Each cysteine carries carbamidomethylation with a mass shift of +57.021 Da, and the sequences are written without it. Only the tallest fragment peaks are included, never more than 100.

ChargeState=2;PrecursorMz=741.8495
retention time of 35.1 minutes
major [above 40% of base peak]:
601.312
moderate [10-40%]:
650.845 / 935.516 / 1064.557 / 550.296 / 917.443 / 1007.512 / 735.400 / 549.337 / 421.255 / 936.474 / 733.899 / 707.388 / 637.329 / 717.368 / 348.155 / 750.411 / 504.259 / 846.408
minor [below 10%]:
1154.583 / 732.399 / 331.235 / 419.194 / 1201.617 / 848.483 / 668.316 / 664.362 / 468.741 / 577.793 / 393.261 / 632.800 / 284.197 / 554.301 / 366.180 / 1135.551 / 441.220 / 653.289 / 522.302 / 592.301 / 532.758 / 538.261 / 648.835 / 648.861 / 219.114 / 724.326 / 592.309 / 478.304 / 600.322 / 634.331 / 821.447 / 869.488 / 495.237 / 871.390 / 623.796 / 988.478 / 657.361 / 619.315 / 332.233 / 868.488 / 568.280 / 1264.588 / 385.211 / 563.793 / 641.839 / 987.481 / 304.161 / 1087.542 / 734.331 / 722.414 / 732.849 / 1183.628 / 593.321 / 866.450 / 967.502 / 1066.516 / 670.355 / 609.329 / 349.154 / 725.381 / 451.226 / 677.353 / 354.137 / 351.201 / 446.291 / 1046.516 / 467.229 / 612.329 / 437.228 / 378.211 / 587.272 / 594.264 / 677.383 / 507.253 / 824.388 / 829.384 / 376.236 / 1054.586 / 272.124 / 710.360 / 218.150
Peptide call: FAEAFAEYLHER 99%
PTMs: none | Elemental formula: C69H95N17O20 | Precursor mass error: -6.4 ppm | Explained intensity: 16% | Backbone bonds with an ion: 10 of 11 | Observed mass: 1481.684 Da | Residues the ladder does not order: E11-R12
Ions assigned: 219.114 b2; 304.161 y2; 348.155 b3; 419.194 b4; 441.220 y3; 532.758 y8(2+); 554.301 y4; 568.280 y9(2+); 623.796 y10-H2O(2+); 632.800 y10(2+); 668.316 y11(2+); 717.368 y5; 732.849 precursor-H2O(2+); 829.384 y6-NH3; 846.408 y6; 917.443 y7; 1046.516 y8-H2O; 1135.551 y9; 1264.588 y10

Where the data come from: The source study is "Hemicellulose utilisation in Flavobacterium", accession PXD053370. Sample species: Flavobacterium sp. F52. Experimental condition: strain: DSM2064 (UW101); material: whole cells; medium: minimal A medium with glucose. Peptides were generated by digestion with trypsin. MS/MS acquired on Orbitrap Fusion.